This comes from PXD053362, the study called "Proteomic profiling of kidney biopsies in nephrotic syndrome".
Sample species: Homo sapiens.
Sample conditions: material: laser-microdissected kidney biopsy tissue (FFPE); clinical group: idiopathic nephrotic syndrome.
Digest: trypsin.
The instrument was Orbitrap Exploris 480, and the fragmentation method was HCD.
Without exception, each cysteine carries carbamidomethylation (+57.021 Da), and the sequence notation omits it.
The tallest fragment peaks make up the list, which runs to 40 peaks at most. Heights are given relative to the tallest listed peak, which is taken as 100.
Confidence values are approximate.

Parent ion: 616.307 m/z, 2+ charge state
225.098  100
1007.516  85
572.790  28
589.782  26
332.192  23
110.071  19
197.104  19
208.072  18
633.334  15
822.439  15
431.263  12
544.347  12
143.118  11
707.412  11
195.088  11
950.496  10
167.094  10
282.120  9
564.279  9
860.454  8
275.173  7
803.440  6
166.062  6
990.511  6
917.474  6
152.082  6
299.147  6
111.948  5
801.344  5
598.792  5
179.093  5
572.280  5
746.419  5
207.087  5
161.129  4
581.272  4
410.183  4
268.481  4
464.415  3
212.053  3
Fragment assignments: -
Candidate peptides: no reliable match
Observed mass: 1230.599 Da